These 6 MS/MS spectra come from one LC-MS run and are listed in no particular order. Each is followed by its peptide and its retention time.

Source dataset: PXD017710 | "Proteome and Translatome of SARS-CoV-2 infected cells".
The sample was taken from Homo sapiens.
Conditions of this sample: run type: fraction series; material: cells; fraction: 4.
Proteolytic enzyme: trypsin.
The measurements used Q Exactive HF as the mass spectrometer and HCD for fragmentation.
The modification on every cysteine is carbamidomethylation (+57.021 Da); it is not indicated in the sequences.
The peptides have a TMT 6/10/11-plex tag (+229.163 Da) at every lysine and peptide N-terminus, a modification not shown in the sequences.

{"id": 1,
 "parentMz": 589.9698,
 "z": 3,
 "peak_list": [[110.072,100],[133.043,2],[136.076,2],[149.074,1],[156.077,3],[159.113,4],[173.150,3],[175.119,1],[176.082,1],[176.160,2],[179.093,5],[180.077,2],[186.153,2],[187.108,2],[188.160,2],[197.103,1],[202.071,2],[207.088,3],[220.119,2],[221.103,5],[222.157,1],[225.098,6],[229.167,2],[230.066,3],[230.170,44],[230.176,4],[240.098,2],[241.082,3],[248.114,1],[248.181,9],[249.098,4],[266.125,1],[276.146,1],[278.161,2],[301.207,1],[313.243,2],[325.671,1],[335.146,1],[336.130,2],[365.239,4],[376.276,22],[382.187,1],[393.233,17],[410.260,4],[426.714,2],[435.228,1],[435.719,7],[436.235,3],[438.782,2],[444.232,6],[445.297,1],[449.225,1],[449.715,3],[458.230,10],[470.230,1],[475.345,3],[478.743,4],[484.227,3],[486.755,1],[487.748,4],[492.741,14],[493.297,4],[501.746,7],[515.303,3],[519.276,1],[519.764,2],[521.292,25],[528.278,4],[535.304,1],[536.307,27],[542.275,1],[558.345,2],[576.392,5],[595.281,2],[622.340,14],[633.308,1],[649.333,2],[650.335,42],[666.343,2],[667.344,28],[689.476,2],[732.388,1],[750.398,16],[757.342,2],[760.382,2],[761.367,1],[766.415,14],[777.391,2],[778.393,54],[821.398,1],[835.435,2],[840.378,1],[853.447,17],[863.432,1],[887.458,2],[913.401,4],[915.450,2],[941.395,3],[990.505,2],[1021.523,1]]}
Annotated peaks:
376.276,y1 +K
536.307,y2 +C
667.344,y3 +M
766.415,y4 +V
853.447,y5 +S
990.505,y6 +H
393.233,b1 +Y
521.292,b2 +Q
650.335,b3 +E
778.393,b4 +Q
915.450,b5 +H
458.230,b5^2+
501.746,b6^2+ +S
519.276,y2-NH3
649.333,y3-H2O
835.435,y5-H2O
486.755,y6-H2O^2+
633.308,b3-NH3
760.382,b4-H2O
761.367,b4-NH3
449.225,b5-H2O^2+
449.715,b5-NH3^2+
492.741,b6-H2O^2+
542.275,b7-H2O^2+
365.239,a1
493.297,a2
622.340,a3
750.398,a4
887.458,a5
159.113,SV-CO internal
187.108,SV internal
197.103,HS-CO internal
207.088,HS-H2O internal
225.098,HS internal
266.125,QH internal
110.072,immonium H
133.043,immonium C(cam)
136.076,immonium Y
230.170,cleaved tag
Match: YQEQHSVMCK
Est. probability: 99%
Eluted at 27.2 min

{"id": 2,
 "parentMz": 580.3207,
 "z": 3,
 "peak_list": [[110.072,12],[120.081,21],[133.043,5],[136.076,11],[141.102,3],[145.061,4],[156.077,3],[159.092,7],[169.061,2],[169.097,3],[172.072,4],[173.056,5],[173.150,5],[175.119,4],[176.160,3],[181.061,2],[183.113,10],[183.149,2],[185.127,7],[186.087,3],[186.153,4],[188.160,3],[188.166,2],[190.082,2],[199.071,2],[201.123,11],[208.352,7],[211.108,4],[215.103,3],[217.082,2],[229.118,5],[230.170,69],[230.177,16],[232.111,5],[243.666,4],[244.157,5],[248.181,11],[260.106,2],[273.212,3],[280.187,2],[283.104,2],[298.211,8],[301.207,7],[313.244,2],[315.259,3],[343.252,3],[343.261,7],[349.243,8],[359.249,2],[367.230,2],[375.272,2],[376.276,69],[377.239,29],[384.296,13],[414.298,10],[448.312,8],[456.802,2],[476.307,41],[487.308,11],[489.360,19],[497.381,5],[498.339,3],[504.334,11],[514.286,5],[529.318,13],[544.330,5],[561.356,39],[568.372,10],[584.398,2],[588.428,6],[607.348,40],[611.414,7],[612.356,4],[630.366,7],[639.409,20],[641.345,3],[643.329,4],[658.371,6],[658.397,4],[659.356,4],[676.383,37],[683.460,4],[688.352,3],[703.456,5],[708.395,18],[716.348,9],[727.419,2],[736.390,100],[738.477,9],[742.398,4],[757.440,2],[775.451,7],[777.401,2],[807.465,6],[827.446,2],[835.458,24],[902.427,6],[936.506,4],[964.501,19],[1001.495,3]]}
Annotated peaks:
376.276,y1 +K
504.334,y2 +Q
561.356,y3 +G
676.383,y4 +D
775.451,y5 +V
377.239,b1 +F
476.307,b2 +V
607.348,b3 +M
736.390,b4 +E
835.458,b5 +V
964.501,b6 +E
359.249,y1-NH3
487.308,y2-NH3
244.157,y2-NH3^2+
544.330,y3-NH3
658.371,y4-H2O
659.356,y4-NH3
757.440,y5-H2O
349.243,a1
448.312,a2
708.395,a4
807.465,a5
936.506,a6
145.061,DG-CO internal
173.056,DG internal
186.087,GQ internal
201.123,EV-CO internal
211.108,EV-H2O internal
215.103,VD internal
229.118,EV internal
120.081,immonium F
230.170,cleaved tag
Match: FVMEVEVDGQK
Est. probability: 99%
Eluted at 91.8 min

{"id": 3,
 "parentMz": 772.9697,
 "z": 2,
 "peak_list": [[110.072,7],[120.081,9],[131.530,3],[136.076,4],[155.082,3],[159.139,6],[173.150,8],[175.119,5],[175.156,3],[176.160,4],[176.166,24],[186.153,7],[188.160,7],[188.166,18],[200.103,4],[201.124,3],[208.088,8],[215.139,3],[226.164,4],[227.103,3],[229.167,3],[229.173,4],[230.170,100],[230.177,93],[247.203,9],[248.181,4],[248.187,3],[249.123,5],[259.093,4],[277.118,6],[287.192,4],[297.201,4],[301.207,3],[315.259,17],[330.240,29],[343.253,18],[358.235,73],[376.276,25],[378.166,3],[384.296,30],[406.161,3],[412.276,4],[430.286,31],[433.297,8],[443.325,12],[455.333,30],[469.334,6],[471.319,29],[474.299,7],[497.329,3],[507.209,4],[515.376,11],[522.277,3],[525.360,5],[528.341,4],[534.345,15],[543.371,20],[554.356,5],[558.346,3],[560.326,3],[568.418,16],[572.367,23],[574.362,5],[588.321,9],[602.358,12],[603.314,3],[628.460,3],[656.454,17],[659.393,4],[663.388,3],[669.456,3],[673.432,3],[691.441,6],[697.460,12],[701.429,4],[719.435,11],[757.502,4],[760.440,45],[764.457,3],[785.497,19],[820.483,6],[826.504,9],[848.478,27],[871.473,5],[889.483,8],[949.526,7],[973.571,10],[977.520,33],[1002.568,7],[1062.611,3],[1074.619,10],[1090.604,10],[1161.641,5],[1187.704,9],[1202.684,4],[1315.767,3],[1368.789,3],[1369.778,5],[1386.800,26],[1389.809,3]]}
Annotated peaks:
376.276,y1 +K
433.297,y2 +G
534.345,y3 +T
663.388,y4 +E
760.440,y5 +P
889.483,y6 +E
1002.568,y7 +L
1202.684,y9 +SI
343.253,b1 +I
430.286,b2 +S
543.371,b3 +I
656.454,b4 +L
785.497,b5 +E
871.473,y6-H2O
412.276,b2-H2O
525.360,b3-H2O
315.259,a1
515.376,a3
628.460,a4
757.502,a5
764.457,precursor-NH3^2+
230.170,cleaved tag
Match: ISILEPETGK
Est. probability: 99%
Eluted at 85.5 min

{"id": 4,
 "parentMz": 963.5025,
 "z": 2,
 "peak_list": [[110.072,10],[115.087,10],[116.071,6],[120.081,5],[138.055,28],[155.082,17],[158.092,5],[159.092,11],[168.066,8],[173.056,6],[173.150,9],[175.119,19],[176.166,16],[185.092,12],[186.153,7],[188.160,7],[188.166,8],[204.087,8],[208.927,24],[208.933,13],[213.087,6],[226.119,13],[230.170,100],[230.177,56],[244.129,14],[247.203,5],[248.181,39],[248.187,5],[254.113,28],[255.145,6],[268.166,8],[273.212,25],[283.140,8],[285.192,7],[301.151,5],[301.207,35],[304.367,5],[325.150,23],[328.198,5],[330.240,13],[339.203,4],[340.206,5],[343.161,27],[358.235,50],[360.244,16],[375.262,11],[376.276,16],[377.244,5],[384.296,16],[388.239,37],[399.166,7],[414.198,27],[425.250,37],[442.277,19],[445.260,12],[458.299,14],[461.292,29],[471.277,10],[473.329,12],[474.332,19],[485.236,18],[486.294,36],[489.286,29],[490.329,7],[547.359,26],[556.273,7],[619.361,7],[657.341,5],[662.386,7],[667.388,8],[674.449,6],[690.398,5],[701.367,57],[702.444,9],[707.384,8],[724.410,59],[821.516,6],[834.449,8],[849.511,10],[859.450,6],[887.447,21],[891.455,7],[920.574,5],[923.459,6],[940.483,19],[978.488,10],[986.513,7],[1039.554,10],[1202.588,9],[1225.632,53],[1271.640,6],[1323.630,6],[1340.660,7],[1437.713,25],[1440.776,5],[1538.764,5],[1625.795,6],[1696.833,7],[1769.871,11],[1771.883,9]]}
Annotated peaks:
175.119,y1 +R
442.277,y4 +PGL
667.388,y6 +PQ
724.410,y7 +G
940.483,y9 +SE
1039.554,y10 +V
1225.632,y11 +W
1340.660,y12 +D
1437.713,y13 +P
1538.764,y14 +T
1625.795,y15 +S
301.207,b1 +A
388.239,b2 +S
489.286,b3 +T
701.367,b5 +PD
887.447,b6 +W
986.513,b7 +V
1202.588,b9 +SE
158.092,y1-NH3
328.198,y3-NH3
425.250,y4-NH3
707.384,y7-NH3
923.459,y9-NH3
1323.630,y12-NH3
471.277,b3-H2O
273.212,a1
360.244,a2
461.292,a3
859.450,a6
268.166,PGL internal
283.140,GPQ internal
399.166,PDW internal
159.092,immonium W
230.170,cleaved tag
Match: ASTPDWVSEGPQPGLR
Est. probability: 99%
Eluted at 71.8 min

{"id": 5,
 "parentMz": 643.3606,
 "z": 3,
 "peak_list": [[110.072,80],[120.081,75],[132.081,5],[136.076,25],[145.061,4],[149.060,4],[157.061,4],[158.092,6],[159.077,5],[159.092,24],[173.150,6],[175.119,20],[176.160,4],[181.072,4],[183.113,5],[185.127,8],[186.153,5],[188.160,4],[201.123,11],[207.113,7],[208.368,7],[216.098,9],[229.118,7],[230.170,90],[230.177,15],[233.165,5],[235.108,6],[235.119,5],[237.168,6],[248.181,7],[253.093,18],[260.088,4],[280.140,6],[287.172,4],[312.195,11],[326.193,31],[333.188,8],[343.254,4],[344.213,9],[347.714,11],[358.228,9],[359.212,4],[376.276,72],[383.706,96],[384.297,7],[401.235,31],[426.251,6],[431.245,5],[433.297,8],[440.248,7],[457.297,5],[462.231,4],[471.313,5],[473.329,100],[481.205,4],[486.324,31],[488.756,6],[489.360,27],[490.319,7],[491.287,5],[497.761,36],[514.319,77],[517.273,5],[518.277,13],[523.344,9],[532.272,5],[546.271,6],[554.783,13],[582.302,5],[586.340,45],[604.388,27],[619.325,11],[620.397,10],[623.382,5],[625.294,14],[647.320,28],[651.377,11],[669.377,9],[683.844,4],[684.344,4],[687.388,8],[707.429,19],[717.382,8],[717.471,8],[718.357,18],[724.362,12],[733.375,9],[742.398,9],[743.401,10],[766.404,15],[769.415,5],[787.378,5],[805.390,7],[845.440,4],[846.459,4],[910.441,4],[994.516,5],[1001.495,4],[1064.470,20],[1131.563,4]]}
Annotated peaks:
376.276,y1 +K
473.329,y2 +P
237.168,y2^2+
620.397,y3 +F
707.429,y4 +S
344.213,b1 +N
401.235,b2 +G
514.319,b3 +I
651.377,b4 +H
326.193,b4^2+
766.404,b5 +D
383.706,b5^2+
440.248,b6^2+ +L
994.516,b7 +D
497.761,b7^2+
554.783,b8^2+ +N
431.245,b6-H2O^2+
488.756,b7-H2O^2+
546.271,b8-NH3^2+
486.324,a3
623.382,a4
183.113,IS-H2O internal
201.123,IS internal
207.113,SF-CO internal
229.118,DL internal
235.108,SF internal
253.093,HD internal
481.205,HDLD internal
110.072,immonium H
120.081,immonium F
230.170,cleaved tag
Match: NGIHDLDNISFPK
Est. probability: 99%
Eluted at 82.3 min

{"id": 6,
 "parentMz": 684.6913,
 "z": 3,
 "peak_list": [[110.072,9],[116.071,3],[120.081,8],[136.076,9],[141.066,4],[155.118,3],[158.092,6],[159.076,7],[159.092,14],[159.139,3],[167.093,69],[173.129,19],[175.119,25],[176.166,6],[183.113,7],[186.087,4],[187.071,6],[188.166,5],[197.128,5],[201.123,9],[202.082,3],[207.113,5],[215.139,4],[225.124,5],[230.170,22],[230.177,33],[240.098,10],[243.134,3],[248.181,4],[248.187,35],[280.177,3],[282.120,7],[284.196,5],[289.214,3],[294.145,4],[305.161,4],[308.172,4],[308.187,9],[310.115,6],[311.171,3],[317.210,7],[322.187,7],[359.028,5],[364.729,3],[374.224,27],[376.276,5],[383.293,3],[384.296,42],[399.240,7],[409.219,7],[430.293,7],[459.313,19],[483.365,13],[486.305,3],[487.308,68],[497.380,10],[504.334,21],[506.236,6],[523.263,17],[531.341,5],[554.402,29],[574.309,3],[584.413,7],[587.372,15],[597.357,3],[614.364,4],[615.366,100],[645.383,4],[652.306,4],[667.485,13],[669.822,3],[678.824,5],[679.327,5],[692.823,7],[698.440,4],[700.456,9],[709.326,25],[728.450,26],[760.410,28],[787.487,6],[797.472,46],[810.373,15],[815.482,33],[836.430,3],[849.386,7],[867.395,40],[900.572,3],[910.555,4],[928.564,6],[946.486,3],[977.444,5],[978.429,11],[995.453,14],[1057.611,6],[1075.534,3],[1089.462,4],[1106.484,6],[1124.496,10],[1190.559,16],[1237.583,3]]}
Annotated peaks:
175.119,y1 +R
322.187,y2 +F
409.219,y3 +S
523.263,y4 +N
652.306,y5 +E
709.326,y6 +G
810.373,y7 +T
867.395,y8 +G
995.453,y9 +Q
1124.496,y10 +E
1237.583,y11 +L
374.224,b2 +SG
487.308,b3 +L
615.366,b4 +Q
728.450,b5 +L
815.482,b6 +S
928.564,b7 +L
1057.611,b8 +E
158.092,y1-NH3
305.161,y2-NH3
506.236,y4-NH3
849.386,y8-H2O
977.444,y9-H2O
978.429,y9-NH3
1106.484,y10-H2O
597.357,b4-H2O
797.472,b6-H2O
910.555,b7-H2O
459.313,a3
587.372,a4
700.456,a5
787.487,a6
900.572,a7
141.066,GT-H2O internal
159.076,GT internal
173.129,LS-CO internal
183.113,LS-H2O internal
186.087,QG internal
187.071,GE internal
201.123,LS internal
202.082,NS internal
215.139,LE-CO internal
225.124,LE-H2O internal
243.134,LE internal
120.081,immonium F
230.170,cleaved tag
Match: SGLQLSLEQGTGENSFR
Est. probability: 99%
Eluted at 80.0 min